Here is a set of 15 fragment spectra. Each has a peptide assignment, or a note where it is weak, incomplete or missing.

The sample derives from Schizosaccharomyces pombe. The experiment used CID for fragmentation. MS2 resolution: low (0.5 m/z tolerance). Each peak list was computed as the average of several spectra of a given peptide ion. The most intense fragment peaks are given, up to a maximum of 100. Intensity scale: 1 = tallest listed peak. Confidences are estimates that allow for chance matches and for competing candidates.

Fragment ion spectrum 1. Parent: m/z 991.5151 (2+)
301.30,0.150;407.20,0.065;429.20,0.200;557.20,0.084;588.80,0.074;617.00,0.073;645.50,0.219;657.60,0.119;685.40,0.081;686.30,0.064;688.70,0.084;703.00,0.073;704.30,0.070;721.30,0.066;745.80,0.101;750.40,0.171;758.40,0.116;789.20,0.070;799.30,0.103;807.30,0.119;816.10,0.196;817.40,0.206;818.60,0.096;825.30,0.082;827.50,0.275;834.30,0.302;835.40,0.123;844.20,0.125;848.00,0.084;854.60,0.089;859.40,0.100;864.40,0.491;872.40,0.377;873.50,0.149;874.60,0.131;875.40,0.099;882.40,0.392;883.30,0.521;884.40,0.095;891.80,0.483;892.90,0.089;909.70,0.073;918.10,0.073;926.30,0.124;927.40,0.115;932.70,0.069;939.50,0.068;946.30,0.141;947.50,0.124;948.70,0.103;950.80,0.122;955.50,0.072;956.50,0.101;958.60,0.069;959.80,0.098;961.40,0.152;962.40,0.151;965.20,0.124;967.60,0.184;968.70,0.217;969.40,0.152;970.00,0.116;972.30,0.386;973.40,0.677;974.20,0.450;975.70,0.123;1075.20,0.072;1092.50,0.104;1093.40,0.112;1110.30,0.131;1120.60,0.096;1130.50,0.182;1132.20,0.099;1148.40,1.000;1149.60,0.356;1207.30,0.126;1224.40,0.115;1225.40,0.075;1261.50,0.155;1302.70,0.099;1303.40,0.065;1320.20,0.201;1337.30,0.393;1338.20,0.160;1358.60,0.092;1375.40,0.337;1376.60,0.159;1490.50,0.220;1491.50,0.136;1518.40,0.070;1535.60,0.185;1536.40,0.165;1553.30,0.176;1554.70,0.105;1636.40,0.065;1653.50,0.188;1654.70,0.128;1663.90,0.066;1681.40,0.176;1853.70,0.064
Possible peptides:
- TVQYDNIYLNLSEKPGK | 0.99
Theoretical neutral mass: 1981.0157 Da; Matched intensity: 44%
Assigned peaks: y4 = 429.20, y7 = 758.40, y8 = 872.40, y10 = 1148.40, y11 = 1261.50, y12 = 1375.40, y13 = 1490.50, y13^2+ = 745.80, y14 = 1653.50, y14^2+ = 827.50, y15^2+ = 891.80, b6 = 721.30, b7 = 834.30, b9 = 1110.30, b10 = 1224.40, b11 = 1337.30, y10-H2O = 1130.50, y12-NH3 = 1358.60, y15-H2O^2+ = 882.40, b6-H2O = 703.00, b6-NH3 = 704.30, b7-H2O = 816.10, b9-NH3 = 1093.40, b10-NH3 = 1207.30, b13-H2O = 1535.60, b7 isotope = 835.40, y8 isotope = 873.50, y10 isotope = 1149.60, b10 isotope = 1225.40, b11 isotope = 1338.20, y12 isotope = 1376.60, y13 isotope = 1491.50, b13-H2O isotope = 1536.40, y14 isotope = 1654.70

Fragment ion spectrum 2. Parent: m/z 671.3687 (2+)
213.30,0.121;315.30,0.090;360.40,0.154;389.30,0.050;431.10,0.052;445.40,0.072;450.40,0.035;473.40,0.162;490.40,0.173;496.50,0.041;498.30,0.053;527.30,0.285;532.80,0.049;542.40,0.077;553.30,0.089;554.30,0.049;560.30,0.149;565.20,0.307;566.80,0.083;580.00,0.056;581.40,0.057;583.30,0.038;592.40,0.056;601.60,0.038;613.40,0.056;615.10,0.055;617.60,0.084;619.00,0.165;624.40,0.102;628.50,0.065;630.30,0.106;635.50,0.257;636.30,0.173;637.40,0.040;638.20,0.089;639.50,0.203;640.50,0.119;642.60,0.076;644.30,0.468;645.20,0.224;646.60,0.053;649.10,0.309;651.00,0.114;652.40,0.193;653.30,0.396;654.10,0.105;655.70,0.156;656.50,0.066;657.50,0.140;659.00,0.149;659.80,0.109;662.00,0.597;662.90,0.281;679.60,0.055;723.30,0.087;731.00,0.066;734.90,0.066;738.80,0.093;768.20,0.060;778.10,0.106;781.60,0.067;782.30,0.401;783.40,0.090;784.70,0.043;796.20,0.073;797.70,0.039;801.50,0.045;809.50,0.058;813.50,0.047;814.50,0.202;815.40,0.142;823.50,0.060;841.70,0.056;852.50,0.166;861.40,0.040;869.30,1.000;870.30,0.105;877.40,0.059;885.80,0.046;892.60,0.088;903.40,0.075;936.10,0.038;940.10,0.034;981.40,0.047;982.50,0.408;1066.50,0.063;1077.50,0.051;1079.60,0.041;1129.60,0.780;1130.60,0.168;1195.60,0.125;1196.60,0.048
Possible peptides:
- VLFISYETLEK | 0.99
Theoretical neutral mass: 1340.7228 Da; Matched intensity: 42%
Assigned peaks: y3 = 389.30, y4 = 490.40, y6 = 782.30, y7 = 869.30, y8 = 982.50, y9 = 1129.60, y9^2+ = 565.20, b2 = 213.30, b3 = 360.40, b4 = 473.40, b5 = 560.30, b6 = 723.30, b7 = 852.50, b9 = 1066.50, b10 = 1195.60, b5-H2O = 542.40, a4 = 445.40, prec-H2O^2+ = 662.00, y6 isotope = 783.40, y7 isotope = 870.30, y9 isotope = 1130.60, b10 isotope = 1196.60

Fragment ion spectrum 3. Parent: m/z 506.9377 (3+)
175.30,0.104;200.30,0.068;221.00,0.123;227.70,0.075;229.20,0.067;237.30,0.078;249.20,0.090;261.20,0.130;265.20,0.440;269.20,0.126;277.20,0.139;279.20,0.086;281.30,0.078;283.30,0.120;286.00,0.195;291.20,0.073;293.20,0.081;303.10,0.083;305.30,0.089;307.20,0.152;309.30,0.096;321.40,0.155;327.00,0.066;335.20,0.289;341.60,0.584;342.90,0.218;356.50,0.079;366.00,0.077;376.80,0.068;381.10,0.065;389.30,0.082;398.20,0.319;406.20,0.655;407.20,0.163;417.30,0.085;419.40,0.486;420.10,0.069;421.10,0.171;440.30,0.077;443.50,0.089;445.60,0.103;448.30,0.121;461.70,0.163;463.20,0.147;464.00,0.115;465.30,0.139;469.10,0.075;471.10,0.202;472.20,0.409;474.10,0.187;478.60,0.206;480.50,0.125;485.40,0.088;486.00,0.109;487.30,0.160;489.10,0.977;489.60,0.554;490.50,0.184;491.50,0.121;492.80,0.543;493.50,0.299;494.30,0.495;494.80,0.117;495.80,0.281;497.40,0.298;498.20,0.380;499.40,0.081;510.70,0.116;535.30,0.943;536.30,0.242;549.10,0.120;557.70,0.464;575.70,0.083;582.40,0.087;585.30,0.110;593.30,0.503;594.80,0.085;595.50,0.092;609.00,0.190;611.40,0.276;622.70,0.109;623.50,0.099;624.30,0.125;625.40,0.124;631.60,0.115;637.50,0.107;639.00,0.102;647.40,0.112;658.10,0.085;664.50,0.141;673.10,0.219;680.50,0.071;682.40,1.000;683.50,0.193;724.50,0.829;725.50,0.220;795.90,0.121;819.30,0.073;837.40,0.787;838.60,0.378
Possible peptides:
- TPLDAIILFEAC(+57.02)R | 0.99
Theoretical neutral mass: 1517.7912 Da; Matched intensity: 34%
Assigned peaks: y2 = 335.20, y3 = 406.20, y4 = 535.30, y5 = 682.40, y6^2+ = 398.20, b5 = 498.20, b6 = 611.40, b7 = 724.50, b8^2+ = 419.40, b9^2+ = 492.80, b10^2+ = 557.70, b12^2+ = 673.10, y3 isotope = 407.20, b5 isotope = 499.40, y4 isotope = 536.30, y5 isotope = 683.50, b7 isotope = 725.50

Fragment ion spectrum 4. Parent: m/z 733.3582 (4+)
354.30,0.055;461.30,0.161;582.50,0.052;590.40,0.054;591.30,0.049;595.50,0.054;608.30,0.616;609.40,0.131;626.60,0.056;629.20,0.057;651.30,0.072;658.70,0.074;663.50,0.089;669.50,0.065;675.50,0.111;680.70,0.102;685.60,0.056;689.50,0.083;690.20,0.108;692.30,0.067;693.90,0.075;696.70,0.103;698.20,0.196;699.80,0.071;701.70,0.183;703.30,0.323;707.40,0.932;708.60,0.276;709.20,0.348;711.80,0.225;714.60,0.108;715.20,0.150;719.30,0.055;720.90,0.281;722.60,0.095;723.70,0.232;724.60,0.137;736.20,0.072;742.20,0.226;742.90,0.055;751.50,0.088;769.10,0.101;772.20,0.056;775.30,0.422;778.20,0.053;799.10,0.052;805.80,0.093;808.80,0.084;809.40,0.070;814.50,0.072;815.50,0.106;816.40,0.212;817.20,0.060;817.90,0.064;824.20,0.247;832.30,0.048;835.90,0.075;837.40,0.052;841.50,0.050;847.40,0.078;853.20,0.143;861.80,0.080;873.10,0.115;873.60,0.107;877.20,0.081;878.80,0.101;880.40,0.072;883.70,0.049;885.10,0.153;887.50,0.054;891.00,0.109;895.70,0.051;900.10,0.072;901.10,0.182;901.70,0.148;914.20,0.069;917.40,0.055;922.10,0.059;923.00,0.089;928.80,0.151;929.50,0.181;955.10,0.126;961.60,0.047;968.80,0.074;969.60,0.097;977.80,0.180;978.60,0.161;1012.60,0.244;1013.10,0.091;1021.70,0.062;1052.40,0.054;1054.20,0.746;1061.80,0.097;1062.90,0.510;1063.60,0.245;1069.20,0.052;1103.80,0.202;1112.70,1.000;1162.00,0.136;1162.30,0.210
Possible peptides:
- WFQHPLPGQEATHTDYDTVVFSLNK | 0.99
Theoretical neutral mass: 2929.4035 Da; Matched intensity: 42%
Assigned peaks: y4 = 461.30, y5 = 608.30, y6 = 707.40, y12^2+ = 701.70, y19^2+ = 1061.80, b6 = 809.40, b15^2+ = 873.60, b16^2+ = 955.10, b17^2+ = 1012.60, b18^2+ = 1062.90, b18^3+ = 709.20, b19^2+ = 1112.70, b20^2+ = 1162.30, b20^3+ = 775.30, y5-H2O = 590.40, b18-H2O^2+ = 1054.20, y5 isotope = 609.40, y6 isotope = 708.60

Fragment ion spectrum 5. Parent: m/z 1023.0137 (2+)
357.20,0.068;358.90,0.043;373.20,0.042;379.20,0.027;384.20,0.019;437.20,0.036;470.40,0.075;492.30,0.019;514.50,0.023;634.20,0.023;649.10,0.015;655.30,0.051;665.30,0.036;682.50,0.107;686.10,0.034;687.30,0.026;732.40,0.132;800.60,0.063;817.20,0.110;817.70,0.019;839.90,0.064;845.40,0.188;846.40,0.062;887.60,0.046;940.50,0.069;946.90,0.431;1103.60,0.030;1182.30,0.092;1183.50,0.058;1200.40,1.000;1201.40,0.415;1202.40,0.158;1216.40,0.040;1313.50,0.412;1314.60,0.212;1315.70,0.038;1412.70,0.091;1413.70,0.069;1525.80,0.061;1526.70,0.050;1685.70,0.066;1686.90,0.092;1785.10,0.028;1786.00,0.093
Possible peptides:
- YPVC(+57.02)LVIPTYWSLYDR | 0.98
Theoretical neutral mass: 2044.0128 Da; Matched intensity: 61%
Assigned peaks: y8 = 1103.60, y9 = 1200.40, y10 = 1313.50, y11 = 1412.70, y12 = 1525.80, y13 = 1685.70, y14 = 1785.10, b6 = 732.40, b7 = 845.40, a4 = 492.30, a7 = 817.20, b7 isotope = 846.40, y9 isotope = 1201.40, y10 isotope = 1314.60, y11 isotope = 1413.70, y12 isotope = 1526.70

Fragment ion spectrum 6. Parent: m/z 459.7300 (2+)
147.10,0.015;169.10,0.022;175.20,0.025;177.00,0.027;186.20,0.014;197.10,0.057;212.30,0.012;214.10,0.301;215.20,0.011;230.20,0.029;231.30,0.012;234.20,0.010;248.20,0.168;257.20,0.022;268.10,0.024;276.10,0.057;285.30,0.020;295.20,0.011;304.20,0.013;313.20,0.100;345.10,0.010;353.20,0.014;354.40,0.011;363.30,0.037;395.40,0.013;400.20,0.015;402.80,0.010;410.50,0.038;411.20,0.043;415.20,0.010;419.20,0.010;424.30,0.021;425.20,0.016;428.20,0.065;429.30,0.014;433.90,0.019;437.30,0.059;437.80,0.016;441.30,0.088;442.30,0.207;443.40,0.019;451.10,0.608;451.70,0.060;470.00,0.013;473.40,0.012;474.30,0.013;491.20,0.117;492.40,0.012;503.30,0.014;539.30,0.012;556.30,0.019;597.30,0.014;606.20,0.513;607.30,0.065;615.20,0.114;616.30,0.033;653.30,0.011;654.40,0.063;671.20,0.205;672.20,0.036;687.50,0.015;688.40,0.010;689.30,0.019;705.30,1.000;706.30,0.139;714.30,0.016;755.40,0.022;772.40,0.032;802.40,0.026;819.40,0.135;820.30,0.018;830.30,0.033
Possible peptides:
- VNVDQDTK | 0.99
Theoretical neutral mass: 917.4454 Da; Matched intensity: 75%
Assigned peaks: y2 = 248.20, y3 = 363.30, y4 = 491.20, y5 = 606.20, y6 = 705.30, y7 = 819.40, b2 = 214.10, b3 = 313.20, b4 = 428.20, b6 = 671.20, b7 = 772.40, y2-H2O = 230.20, y7-NH3 = 802.40, b2-NH3 = 197.10, b4-NH3 = 411.20, b6-NH3 = 654.40, b7-NH3 = 755.40, a3 = 285.30, prec-H2O^2+ = 451.10, b4 isotope = 429.30, y4 isotope = 492.40, y5 isotope = 607.30, b6 isotope = 672.20, y6 isotope = 706.30, y7 isotope = 820.30

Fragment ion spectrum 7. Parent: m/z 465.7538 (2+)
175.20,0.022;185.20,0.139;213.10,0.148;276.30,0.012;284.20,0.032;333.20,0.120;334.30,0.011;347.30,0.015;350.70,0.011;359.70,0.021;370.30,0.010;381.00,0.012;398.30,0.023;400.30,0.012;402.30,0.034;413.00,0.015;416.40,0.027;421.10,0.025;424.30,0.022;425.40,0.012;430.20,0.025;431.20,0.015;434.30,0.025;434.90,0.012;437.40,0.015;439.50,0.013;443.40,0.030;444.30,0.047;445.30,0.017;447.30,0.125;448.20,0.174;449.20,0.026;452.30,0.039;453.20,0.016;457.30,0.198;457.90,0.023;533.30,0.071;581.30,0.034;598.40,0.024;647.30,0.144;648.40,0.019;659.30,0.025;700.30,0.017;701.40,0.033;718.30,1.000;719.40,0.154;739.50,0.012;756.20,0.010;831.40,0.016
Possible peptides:
- VIANAEGTR | 0.99
Theoretical neutral mass: 929.4930 Da; Matched intensity: 69%
Assigned peaks: y1 = 175.20, y3 = 333.20, y5 = 533.30, y6 = 647.30, y7 = 718.30, y7^2+ = 359.70, y8^2+ = 416.40, b2 = 213.10, b3 = 284.20, b4 = 398.30, b6 = 598.40, y4-H2O = 444.30, y7-NH3 = 701.40, b5-NH3 = 452.30, b6-NH3 = 581.30, a2 = 185.20, b5-NH3 isotope = 453.20, y6 isotope = 648.40, y7 isotope = 719.40

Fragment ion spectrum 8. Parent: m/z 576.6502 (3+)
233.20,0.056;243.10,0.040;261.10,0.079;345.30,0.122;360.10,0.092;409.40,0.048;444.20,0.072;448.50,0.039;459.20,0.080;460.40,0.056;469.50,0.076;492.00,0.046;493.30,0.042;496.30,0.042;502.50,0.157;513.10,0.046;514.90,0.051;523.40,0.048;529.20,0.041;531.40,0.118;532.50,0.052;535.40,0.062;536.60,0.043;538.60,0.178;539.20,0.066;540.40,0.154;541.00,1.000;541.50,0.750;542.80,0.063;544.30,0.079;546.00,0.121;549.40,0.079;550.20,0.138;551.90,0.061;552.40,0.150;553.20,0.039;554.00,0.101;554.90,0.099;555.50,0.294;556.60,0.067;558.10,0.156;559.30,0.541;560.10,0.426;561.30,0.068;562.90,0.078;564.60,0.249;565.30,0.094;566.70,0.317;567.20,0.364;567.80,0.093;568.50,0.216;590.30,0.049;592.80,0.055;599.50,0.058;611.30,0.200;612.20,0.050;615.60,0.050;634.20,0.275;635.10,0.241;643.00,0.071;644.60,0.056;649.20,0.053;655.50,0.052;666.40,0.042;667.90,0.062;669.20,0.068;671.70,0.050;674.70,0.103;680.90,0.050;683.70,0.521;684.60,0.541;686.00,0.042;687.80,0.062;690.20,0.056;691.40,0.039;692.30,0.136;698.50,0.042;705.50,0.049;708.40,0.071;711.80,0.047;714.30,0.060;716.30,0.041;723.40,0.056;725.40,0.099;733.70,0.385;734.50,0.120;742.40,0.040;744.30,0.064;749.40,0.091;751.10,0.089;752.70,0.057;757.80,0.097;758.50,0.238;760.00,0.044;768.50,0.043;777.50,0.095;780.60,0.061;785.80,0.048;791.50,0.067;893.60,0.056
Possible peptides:
- VIVADINPDM(+15.99)LSVGLR | 0.90
Theoretical neutral mass: 1726.9288 Da; Matched intensity: 20%
Assigned peaks: y3 = 345.30, y4 = 444.20, y5 = 531.40, y7 = 791.50, y9^2+ = 502.50, y10^2+ = 559.30, y14^2+ = 758.50, b6 = 611.30, b7 = 725.40, b13^2+ = 692.30, b15^2+ = 777.50, b13-H2O^2+ = 683.70, y5 isotope = 532.50, b6 isotope = 612.20

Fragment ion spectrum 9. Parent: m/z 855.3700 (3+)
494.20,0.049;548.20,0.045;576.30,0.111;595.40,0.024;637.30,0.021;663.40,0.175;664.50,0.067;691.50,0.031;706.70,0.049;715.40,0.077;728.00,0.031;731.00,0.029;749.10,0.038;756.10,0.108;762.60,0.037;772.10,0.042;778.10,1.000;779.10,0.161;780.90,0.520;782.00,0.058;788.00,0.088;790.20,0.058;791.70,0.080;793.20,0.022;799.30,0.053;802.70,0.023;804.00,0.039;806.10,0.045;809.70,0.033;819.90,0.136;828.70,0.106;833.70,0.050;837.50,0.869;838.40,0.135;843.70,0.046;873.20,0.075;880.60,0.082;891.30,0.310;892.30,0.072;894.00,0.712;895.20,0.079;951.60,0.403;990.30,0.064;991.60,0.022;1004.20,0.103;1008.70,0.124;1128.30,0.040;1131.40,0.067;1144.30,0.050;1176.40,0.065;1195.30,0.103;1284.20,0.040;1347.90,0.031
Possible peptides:
- YIYGGHVAEYMEM(+15.99)LIDDDEER | 0.55
- YIYGGHVAEYM(+15.99)EMLIDDDEER | 0.45
Assigned peaks for the leading candidate: y4 = 548.20, y5 = 663.40, y6 = 778.10, y7 = 891.30, y8 = 1004.20, y9^2+ = 576.30, y12^2+ = 788.00, y19^2+ = 1144.30, b7 = 790.20, b9 = 990.30, b13^2+ = 780.90, b14^2+ = 837.50, b15^2+ = 894.00, b16^2+ = 951.60, b17^2+ = 1008.70, b20^2+ = 1195.30, y7-H2O = 873.20, b14-H2O^2+ or b14-NH3^2+ = 828.70, y5 isotope = 664.50, y6 isotope = 779.10, y7 isotope = 892.30

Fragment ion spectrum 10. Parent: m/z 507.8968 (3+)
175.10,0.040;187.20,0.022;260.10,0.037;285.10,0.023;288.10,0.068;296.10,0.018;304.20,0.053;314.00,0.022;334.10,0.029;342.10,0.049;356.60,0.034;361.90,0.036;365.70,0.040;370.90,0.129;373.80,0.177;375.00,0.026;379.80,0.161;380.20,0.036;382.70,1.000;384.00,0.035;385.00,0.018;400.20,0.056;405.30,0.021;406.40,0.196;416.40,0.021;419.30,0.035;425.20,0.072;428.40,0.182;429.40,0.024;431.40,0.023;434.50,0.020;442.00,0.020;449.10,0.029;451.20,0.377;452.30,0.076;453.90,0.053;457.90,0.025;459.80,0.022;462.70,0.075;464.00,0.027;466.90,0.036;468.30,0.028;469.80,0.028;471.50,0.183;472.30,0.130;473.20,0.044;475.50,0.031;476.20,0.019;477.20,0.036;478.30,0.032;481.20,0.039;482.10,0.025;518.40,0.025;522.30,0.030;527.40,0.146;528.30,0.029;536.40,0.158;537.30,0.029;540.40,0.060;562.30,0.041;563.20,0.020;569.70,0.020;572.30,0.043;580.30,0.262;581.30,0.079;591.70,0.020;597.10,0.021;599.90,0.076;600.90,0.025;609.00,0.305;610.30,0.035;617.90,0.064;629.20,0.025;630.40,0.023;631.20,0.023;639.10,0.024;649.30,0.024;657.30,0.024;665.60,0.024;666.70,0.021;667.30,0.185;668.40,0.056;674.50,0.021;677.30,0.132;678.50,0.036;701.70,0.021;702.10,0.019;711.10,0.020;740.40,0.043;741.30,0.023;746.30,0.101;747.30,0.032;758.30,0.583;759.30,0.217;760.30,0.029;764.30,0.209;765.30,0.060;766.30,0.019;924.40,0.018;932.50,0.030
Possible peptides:
- TWHFGEPSEFER | 0.99
Theoretical neutral mass: 1520.6684 Da; Matched intensity: 62%
Assigned peaks: y1 = 175.10, y2 = 304.20, y3 = 451.20, y4 = 580.30, y5 = 667.30, y6 = 764.30, y6^2+ = 382.70, b2 = 288.10, b3 = 425.20, b4 = 572.30, b5 = 629.20, b6 = 758.30, b6^2+ = 379.80, b7^2+ = 428.40, b8^2+ = 471.50, b9^2+ = 536.40, y5-H2O = 649.30, y6-H2O = 746.30, y6-H2O^2+ = 373.80, b6-H2O^2+ = 370.90, b9-H2O^2+ = 527.40, a2 = 260.10, y3 isotope = 452.30, y4 isotope = 581.30, y5 isotope = 668.40, b6 isotope = 759.30, y6 isotope = 765.30

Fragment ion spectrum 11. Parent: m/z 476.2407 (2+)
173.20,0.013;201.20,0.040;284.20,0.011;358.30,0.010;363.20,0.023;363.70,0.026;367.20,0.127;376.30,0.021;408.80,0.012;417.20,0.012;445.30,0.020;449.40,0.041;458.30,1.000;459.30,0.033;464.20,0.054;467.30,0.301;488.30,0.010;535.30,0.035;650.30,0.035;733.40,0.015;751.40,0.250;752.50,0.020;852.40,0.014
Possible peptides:
- VTTDATTSR | 0.99
Theoretical neutral mass: 950.4669 Da; Matched intensity: 44%
Assigned peaks: y3 = 363.20, y4 = 464.20, y5 = 535.30, y6 = 650.30, y7 = 751.40, y7^2+ = 376.30, b2 = 201.20, b4 = 417.20, b5 = 488.30, y7-H2O^2+ = 367.20, b3-H2O = 284.20, prec-H2O^2+ = 467.30, y7 isotope = 752.50

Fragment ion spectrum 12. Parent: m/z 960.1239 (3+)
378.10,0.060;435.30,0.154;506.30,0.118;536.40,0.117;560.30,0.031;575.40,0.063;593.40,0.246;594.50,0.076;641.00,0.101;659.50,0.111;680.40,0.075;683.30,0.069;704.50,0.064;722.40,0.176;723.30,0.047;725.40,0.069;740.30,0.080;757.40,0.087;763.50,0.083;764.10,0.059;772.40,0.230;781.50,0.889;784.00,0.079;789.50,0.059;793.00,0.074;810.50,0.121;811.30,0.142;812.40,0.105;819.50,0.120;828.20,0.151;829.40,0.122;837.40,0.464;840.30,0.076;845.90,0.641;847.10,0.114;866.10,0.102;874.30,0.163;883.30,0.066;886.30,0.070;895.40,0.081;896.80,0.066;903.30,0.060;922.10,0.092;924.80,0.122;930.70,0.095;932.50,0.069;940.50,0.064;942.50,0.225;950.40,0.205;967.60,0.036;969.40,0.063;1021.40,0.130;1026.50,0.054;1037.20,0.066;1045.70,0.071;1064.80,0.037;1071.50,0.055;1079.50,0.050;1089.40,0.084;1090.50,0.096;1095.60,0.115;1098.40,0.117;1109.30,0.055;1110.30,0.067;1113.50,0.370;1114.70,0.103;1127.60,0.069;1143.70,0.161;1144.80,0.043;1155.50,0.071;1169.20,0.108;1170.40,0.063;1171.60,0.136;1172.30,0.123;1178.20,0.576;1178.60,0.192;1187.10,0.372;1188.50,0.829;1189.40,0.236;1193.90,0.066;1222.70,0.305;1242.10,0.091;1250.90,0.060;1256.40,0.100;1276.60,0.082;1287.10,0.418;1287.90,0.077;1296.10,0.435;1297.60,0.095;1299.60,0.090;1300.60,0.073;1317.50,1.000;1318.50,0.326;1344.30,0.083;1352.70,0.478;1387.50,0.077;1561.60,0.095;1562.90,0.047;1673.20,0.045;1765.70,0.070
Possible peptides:
- TYLQPWNDAVEPSTYYIDEGTFLR | 0.99
Theoretical neutral mass: 2877.3497 Da; Matched intensity: 70%
Assigned peaks: y3 = 435.30, y4 = 536.40, y5 = 593.40, y6 = 722.40, y7 = 837.40, y8 = 950.40, y9 = 1113.50, y10 = 1276.60, y13 = 1561.60, y13^2+ = 781.50, y14^2+ = 845.90, y15^2+ = 895.40, y18^2+ = 1045.70, y20^2+ = 1187.10, b3 = 378.10, b4 = 506.30, b6 = 789.50, b7 = 903.30, b9 = 1089.40, b10 = 1188.50, b11 = 1317.50, b15 = 1765.70, b15^2+ = 883.30, b17^2+ = 1021.40, b19^2+ = 1143.70, b20^2+ = 1172.30, b21^2+ = 1222.70, b22^2+ = 1296.10, b23^2+ = 1352.70, y8-H2O = 932.50, y9-H2O = 1095.60, y16-H2O^2+ = 922.10, y20-H2O^2+ = 1178.20, y21-H2O^2+ = 1242.10, b9-H2O = 1071.50, b10-NH3 = 1171.60, b11-H2O = 1299.60, b14-H2O^2+ = 793.00, b15-H2O^2+ = 874.30, b22-H2O^2+ = 1287.10, b6-NH3 or y13-H2O^2+ = 772.40, y5 isotope = 594.50, y6 isotope = 723.30, y9 isotope = 1114.70, b10 isotope = 1189.40, b11 isotope = 1318.50

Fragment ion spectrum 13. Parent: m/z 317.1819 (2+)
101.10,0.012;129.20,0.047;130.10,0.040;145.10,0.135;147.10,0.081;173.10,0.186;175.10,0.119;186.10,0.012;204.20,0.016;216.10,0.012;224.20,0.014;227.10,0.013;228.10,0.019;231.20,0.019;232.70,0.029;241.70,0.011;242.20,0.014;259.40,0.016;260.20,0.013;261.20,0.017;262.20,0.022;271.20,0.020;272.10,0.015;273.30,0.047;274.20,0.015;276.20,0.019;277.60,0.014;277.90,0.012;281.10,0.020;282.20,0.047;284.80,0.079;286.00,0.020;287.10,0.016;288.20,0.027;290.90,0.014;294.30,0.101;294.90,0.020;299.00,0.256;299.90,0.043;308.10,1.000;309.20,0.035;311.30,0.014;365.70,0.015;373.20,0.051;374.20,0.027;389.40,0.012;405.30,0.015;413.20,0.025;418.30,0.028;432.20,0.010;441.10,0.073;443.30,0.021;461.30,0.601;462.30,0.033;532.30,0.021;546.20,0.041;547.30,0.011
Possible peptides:
- TASGLGK | 0.95
Theoretical neutral mass: 632.3493 Da; Matched intensity: 65%
Assigned peaks: y1 = 147.10, y5 = 461.30, y6 = 532.30, b2 = 173.10, y1-H2O = 129.20, y5-H2O = 443.30, b4-H2O = 299.00, a2 = 145.10, prec-H2O^2+ = 308.10, y5 isotope = 462.30

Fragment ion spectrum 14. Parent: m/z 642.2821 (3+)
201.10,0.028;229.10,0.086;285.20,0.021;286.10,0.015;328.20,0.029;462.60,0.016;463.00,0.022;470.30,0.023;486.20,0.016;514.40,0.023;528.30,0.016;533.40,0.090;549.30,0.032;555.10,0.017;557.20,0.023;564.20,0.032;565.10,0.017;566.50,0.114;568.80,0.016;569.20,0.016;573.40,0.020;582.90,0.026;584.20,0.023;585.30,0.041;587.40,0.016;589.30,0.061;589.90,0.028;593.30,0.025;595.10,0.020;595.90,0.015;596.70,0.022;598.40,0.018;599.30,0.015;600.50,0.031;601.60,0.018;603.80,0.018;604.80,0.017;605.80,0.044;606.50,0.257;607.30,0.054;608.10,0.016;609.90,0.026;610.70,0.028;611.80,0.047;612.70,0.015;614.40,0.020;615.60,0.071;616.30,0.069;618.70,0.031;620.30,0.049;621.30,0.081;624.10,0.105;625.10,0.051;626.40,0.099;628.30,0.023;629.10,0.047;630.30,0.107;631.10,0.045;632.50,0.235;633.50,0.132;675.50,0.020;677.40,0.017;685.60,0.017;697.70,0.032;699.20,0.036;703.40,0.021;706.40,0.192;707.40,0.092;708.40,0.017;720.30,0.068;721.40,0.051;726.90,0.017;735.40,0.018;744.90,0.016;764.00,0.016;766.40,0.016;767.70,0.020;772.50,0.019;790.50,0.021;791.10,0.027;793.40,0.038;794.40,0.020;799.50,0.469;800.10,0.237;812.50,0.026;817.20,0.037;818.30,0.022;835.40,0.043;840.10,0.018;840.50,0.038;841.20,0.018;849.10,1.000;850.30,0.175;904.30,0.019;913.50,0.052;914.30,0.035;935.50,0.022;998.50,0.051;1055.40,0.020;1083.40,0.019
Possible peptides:
- VEVWC(+57.02)SNDYLNM(+15.99)GGHK | 0.99
Theoretical neutral mass: 1923.8244 Da; Matched intensity: 38%
Assigned peaks: y8 = 935.50, y10^2+ = 582.90, y11^2+ = 626.40, y12^2+ = 706.40, y13^2+ = 799.50, y13^3+ = 533.40, y14^2+ = 849.10, y14^3+ = 566.50, y15^2+ = 913.50, b2 = 229.10, b3 = 328.20, b4 = 514.40, a2 = 201.10

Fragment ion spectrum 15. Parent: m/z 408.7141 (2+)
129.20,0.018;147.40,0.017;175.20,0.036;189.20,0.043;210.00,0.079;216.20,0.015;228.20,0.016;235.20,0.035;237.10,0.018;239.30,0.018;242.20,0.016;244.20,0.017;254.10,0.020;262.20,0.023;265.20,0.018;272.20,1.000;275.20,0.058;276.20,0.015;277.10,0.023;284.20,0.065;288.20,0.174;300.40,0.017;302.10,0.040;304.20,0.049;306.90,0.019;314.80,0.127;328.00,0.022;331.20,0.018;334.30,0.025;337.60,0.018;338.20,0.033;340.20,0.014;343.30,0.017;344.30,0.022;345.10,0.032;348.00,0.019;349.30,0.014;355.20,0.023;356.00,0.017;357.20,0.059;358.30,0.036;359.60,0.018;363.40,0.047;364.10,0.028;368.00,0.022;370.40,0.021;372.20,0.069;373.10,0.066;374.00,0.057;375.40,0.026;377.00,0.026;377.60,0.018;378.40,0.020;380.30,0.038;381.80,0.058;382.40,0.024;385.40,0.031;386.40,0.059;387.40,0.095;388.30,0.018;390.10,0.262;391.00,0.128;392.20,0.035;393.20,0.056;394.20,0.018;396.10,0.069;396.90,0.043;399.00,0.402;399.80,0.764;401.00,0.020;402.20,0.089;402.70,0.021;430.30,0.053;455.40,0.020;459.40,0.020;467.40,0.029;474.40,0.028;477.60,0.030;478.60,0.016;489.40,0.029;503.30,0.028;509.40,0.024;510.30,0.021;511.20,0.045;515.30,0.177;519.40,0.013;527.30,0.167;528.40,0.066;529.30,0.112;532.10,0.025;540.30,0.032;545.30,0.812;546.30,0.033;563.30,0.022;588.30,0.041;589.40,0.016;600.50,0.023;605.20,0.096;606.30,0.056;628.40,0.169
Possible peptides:
- STIQDPR | 0.95
Theoretical neutral mass: 815.4137 Da; Matched intensity: 50%
Assigned peaks: y1 = 175.20, y2 = 272.20, y3 = 387.40, y4 = 515.30, y5 = 628.40, y5^2+ = 314.80, b2 = 189.20, b4 = 430.30, b5 = 545.30, b3-H2O = 284.20, b5-H2O = 527.30, prec-H2O^2+ = 399.80, y3 isotope = 388.30, b5-H2O isotope = 528.40, b5 isotope = 546.30